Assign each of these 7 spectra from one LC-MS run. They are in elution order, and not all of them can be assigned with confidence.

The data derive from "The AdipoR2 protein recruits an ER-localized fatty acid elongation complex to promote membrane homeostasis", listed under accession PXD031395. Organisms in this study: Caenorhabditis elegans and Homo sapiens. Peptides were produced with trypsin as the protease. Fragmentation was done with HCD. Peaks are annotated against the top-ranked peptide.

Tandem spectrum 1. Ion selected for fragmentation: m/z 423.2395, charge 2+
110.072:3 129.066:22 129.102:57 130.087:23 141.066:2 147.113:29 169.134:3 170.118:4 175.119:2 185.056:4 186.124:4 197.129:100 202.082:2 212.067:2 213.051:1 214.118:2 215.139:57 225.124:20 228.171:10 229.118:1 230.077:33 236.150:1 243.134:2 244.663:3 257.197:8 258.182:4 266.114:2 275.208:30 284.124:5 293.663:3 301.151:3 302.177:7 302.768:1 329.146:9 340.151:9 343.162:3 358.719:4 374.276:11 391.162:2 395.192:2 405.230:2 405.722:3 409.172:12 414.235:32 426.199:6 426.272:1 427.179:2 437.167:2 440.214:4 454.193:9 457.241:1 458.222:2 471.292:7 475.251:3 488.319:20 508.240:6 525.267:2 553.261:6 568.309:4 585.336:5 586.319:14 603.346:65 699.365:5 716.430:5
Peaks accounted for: {"y1 +K": 147.11, "y2 +K": 275.21, "y3 +V": 374.28, "y4 +N": 488.32, "y4^2+": 244.66, "y5 +D": 603.35, "y5^2+": 302.18, "y6 +I": 716.43, "y6^2+": 358.72, "b2 +EI": 243.13, "b6": 699.37, "y1-H2O": 129.10, "y1-NH3": 130.09, "y2-H2O": 257.20, "y2-NH3": 258.18, "y4-NH3": 471.29, "y4-NH3^2+": 236.15, "y5-H2O": 585.34, "y5-NH3": 586.32, "y5-NH3^2+": 293.66, "b2-H2O": 225.12, "b3-H2O": 340.15, "b4-H2O": 454.19, "b5-H2O": 553.26, "a2": 215.14, "precursor-H2O^2+": 414.24, "int. NV-CO": 186.12, "int. DN-CO": 202.08, "int. NV": 214.12, "int. VK": 228.17, "int. ID": 229.12, "int. DN": 230.08, "int. DNV": 329.15, "int. IDN": 343.16, "int. DNVK": 457.24}
Proposed peptide: EIDNVKK
Confidence in the match: 99%
Next best: nothing close
Calculated monoisotopic mass: 844.4654 Da
Explained intensity: 71%
Bond coverage: 6 of 6
Specificity: one end was not made by the enzyme

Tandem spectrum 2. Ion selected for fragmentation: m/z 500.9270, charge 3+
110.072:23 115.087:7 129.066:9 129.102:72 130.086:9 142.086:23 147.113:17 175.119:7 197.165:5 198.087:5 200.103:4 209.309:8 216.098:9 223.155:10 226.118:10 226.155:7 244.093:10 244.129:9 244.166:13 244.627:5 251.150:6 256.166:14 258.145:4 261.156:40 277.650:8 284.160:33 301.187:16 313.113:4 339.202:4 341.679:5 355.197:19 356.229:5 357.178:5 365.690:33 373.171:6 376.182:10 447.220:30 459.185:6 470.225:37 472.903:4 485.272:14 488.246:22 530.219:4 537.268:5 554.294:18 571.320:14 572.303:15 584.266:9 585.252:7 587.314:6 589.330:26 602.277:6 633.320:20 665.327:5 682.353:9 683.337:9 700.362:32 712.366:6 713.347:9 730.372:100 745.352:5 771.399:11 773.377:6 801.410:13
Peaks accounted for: {"y1 +K": 147.11, "y2 +N": 261.16, "y3 +D": 376.18, "y4 +A": 447.22, "y5 +K(+58.01)": 633.32, "y6 +P": 730.37, "y6^2+": 365.69, "y7 +A": 801.41, "b3 +KLN": 356.23, "b4 +E": 485.27, "b5 +S": 572.30, "b6 +Q": 700.36, "b7 +A": 771.40, "y1-H2O": 129.10, "y1-NH3": 130.09, "y2-NH3": 244.13, "y6-H2O": 712.37, "y6-NH3": 713.35, "y6-NH3^2+": 357.18, "b3-NH3": 339.20, "b5-H2O": 554.29, "b5-H2O^2+": 277.65, "b6-H2O": 682.35, "b6-NH3": 683.34, "b6-H2O^2+": 341.68, "int. SQ-H2O": 198.09, "int. QA": 200.10, "int. SQ": 216.10, "int. NE": 244.09, "int. PK(+58.01)-CO": 256.17, "int. K(+58.01)A": 258.15, "int. PK(+58.01)": 284.16, "int. APK(+58.01)": 355.20, "int. K(+58.01)AD": 373.17, "int. NESQ": 459.19, "int. PK(+58.01)AD": 470.23, "int. PK(+58.01)ADN": 584.27}
Proposed peptide: KLNESQAPK(+58.01)ADNK
Confidence in the match: 75%
Next best: another sequence or form (confidence 25%)

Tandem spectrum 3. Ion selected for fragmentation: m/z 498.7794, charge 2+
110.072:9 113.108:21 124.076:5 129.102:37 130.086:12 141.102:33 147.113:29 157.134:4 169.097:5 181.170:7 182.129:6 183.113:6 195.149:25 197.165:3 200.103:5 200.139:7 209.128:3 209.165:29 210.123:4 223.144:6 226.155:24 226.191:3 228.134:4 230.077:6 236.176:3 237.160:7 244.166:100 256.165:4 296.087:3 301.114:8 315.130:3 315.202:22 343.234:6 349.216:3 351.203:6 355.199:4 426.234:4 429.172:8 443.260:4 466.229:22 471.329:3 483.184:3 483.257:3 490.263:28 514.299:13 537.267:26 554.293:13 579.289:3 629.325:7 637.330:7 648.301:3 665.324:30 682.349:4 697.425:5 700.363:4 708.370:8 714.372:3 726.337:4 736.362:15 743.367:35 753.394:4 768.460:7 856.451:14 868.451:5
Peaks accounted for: {"y1 +K": 147.11, "y2 +P": 244.17, "y3 +A": 315.20, "y4 +Q": 443.26, "y8": 868.45, "b5": 554.29, "b6 +Q": 682.35, "b7 +A": 753.39, "y1-H2O": 129.10, "y1-NH3": 130.09, "y2-H2O": 226.16, "y4-NH3": 426.23, "b5-NH3": 537.27, "b6-NH3": 665.32, "b7-NH3": 736.36, "precursor-NH3^2+": 490.26}
Proposed peptide: KLNE(-18.01)SQAPK
Confidence in the match: 50%
Next best: KLNES(-18.01)QAPK (confidence 35%); another sequence or form (confidence 15%)
Positional isomers that this scan does not fully resolve.

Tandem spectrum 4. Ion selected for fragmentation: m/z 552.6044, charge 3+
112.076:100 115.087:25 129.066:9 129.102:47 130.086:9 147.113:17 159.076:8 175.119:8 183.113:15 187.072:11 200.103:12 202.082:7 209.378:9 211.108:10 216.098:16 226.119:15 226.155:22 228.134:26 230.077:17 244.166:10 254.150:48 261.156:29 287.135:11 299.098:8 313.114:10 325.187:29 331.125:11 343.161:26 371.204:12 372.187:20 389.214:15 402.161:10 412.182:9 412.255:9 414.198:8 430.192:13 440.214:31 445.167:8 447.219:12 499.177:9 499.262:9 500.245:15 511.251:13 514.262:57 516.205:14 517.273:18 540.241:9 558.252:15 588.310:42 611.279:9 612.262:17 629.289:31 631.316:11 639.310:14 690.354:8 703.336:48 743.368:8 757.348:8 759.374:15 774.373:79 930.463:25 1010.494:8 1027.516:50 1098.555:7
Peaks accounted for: {"y1 +K": 147.11, "y2 +N": 261.16, "y3 +Q": 389.21, "y4 +Q": 517.27, "y5 +A": 588.31, "y6 +D": 703.34, "y7 +A": 774.37, "y8 +K(+27.99)": 930.46, "y9 +P": 1027.52, "y9^2+": 514.26, "y10 +A": 1098.56, "b2 +LN": 228.13, "b3 +D": 343.16, "b4 +S": 430.19, "b5 +Q": 558.25, "b6 +A": 629.29, "y1-H2O": 129.10, "y1-NH3": 130.09, "y3-H2O": 371.20, "y3-NH3": 372.19, "y4-H2O": 499.26, "y4-NH3": 500.25, "y7-NH3": 757.35, "y9-NH3": 1010.49, "b2-NH3": 211.11, "b4-H2O": 412.18, "b5-H2O": 540.24, "b6-H2O": 611.28, "b6-NH3": 612.26, "int. AD-CO": 159.08, "int. AD": 187.07, "int. QA": 200.10, "int. ND-CO": 202.08, "int. SQ": 216.10, "int. PK(+27.99)-CO": 226.16, "int. ND": 230.08, "int. PK(+27.99)": 254.15, "int. SQA": 287.14, "int. DSQ-H2O": 313.11, "int. APK(+27.99)": 325.19, "int. DSQ": 331.13, "int. DSQA": 402.16, "int. K(+27.99)ADA": 414.20, "int. PK(+27.99)AD": 440.21, "int. NDSQ": 445.17, "int. PK(+27.99)ADA": 511.25, "int. PK(+27.99)ADAQ": 639.31}
Proposed peptide: LNDSQAPK(+27.99)ADAQQNK
Confidence in the match: 90%
Next best: nothing close
Calculated monoisotopic mass: 1654.7911 Da
Explained intensity: 77%
Bond coverage: 13 of 14

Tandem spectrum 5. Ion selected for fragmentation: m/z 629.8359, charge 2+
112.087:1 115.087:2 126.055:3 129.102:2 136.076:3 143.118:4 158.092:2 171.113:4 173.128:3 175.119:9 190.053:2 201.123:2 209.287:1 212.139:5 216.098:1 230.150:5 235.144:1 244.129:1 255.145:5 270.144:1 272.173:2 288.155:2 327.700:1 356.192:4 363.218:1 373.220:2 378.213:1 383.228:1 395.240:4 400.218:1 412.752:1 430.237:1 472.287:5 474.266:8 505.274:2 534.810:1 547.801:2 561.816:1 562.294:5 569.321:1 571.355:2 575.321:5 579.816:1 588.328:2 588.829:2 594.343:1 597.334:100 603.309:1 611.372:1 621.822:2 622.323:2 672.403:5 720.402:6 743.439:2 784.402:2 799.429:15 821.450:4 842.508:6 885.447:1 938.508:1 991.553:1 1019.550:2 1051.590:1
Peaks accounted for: no ion series assigned
Proposed peptide: no confident match

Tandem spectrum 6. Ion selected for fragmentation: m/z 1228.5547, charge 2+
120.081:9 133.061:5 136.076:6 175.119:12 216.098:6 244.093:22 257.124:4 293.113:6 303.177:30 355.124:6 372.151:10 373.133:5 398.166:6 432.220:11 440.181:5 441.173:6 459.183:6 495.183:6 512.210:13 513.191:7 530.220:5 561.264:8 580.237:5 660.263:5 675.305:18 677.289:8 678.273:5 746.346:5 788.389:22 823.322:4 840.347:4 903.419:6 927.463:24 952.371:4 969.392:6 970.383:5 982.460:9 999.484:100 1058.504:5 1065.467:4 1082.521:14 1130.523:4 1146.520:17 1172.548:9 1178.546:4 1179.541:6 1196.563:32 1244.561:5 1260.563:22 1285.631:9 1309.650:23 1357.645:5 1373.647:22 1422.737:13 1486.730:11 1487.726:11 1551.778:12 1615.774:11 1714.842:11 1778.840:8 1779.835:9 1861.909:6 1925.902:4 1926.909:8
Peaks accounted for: {"y1 +R": 175.12, "y2 +Q": 303.18, "y3 +E": 432.22, "y4 +E": 561.26, "y5 +N": 675.31, "y6 +L": 788.39, "y8 +PN": 999.48, "y9 +M(+15.99)": 1146.52, "y10 +N": 1260.56, "y11 +L": 1373.65, "y12 +I": 1486.73, "y13 +E": 1615.77, "y14 +Y": 1778.84, "y15 +F": 1925.90, "b2 +DQ": 244.09, "b3 +Q": 372.15, "b4 +S": 459.18, "b5 +A": 530.22, "b6 +F": 677.29, "b7 +Y": 840.35, "b8 +E": 969.39, "y8-NH3": 982.46, "y9-CH4SO": 1082.52, "y10-CH4SO": 1196.56, "y11-CH4SO": 1309.65, "y12-CH4SO": 1422.74, "y13-CH4SO": 1551.78, "y14-CH4SO": 1714.84, "y15-CH4SO": 1861.91, "b3-NH3": 355.12, "b4-H2O": 441.17, "b5-H2O": 512.21, "b5-NH3": 513.19, "b6-NH3": 660.26, "b7-NH3": 823.32, "b8-NH3": 952.37, "b10-NH3": 1178.55, "a2": 216.10, "int. QQ": 257.12, "int. YE": 293.11, "int. NEE": 373.13, "int. FYE": 440.18, "imm. F": 120.08, "imm. Y": 136.08, "b10-NH3 isotope": 1179.54, "y12 isotope": 1487.73, "y14 isotope": 1779.84, "y15 isotope": 1926.91}
Proposed peptide: DQQSAFYEILNM(+15.99)PNLNEEQR with an M+1 precursor
Confidence in the match: 85%
Next best: another sequence or form (confidence 15%)
Calculated monoisotopic mass: 2454.1122 Da
Explained intensity: 85%
Bond coverage: 17 of 19

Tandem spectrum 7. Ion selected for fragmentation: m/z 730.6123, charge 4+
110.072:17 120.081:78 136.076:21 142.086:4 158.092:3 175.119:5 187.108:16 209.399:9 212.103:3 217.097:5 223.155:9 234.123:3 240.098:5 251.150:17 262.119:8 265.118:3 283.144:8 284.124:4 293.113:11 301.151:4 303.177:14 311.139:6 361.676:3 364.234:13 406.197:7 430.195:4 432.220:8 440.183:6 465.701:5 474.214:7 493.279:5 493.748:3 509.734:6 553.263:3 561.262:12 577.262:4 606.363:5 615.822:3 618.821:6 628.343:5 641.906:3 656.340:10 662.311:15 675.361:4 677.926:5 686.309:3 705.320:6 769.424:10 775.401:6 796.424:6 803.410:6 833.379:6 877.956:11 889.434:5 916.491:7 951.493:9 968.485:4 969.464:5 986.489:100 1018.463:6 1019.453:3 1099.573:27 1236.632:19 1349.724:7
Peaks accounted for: {"y1 +R": 175.12, "y2 +Q": 303.18, "y3 +E": 432.22, "y4 +E": 561.26, "y5 +T": 662.31, "y6 +L": 775.40, "y7 +N": 889.43, "y8 +P": 986.49, "y8^2+": 493.75, "y9 +L": 1099.57, "y10 +H": 1236.63, "y10^2+": 618.82, "y11 +L": 1349.72, "y11^2+": 675.36, "y13^2+ +EI": 796.42, "y14^2+ +Y": 877.96, "y15^2+ +F": 951.49, "b2 +FN": 262.12, "b4 +K(+58.01)E": 577.26, "b5 +Q": 705.32, "b6 +Q": 833.38, "b7^2+ +N": 474.21, "b8 +A": 1018.46, "b8^2+": 509.73, "y1-NH3": 158.09, "y8-H2O": 968.49, "y8-NH3": 969.46, "b7-NH3^2+": 465.70, "a2": 234.12, "int. PN": 212.10, "int. LH-CO": 223.16, "int. LH": 251.15, "int. YE-CO": 265.12, "int. FY-CO": 283.14, "int. YE": 293.11, "int. NK(+58.01)": 301.15, "int. FY": 311.14, "int. ILH": 364.23, "int. YEI": 406.20, "int. NK(+58.01)E": 430.20, "int. FYE": 440.18, "int. EILH": 493.28, "int. FYEI": 553.26, "imm. H": 110.07, "imm. F": 120.08, "imm. Y": 136.08}
Proposed peptide: FNK(+58.01)EQQNAFYEILHLPNLTEEQR
Confidence in the match: 75%
Next best: another sequence or form (confidence 25%)